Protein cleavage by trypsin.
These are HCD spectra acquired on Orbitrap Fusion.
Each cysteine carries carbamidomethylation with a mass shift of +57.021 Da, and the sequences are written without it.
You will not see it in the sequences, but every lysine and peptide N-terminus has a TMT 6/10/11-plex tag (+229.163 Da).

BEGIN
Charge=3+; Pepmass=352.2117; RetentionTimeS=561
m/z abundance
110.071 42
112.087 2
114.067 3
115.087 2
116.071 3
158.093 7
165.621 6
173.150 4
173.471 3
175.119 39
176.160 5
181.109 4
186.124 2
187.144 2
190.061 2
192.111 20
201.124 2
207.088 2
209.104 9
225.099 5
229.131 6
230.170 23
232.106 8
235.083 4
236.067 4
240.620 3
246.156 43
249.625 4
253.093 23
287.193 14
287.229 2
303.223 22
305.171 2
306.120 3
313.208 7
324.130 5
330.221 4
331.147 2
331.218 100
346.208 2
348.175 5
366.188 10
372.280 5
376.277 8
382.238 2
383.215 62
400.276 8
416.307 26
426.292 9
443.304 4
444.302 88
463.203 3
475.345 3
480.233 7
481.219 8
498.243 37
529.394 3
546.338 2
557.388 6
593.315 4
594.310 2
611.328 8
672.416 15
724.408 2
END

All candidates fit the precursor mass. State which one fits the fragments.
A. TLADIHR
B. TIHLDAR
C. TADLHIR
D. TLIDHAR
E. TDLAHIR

D, namely TLIDHAR.

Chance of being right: 99%
Annotation: 331.218 b1; 444.302 b2; 383.215 y3; 246.156 y2; 110.071 immonium H; 175.119 y1; 498.243 y4; 416.307 a2; 253.093 int. DH; 230.170 cleaved tag; 303.223 a1; 192.111 y3++; 672.416 b4; 366.188 y3-NH3; 426.292 b2-H2O; 209.104 int. HA; 611.328 y5; 481.219 y4-NH3; 158.093 y1-NH3; 480.233 y4-H2O; 557.388 b3; 229.131 y2-NH3; 324.130 int. DHA; 225.099 int. DH-CO; 249.625 y4++; 593.315 y5-H2O; 181.109 int. HA-CO; 240.620 y4-H2O++; 529.394 a3; 112.087 immonium R-NH3; 724.408 y6; 346.208 p-H2O+++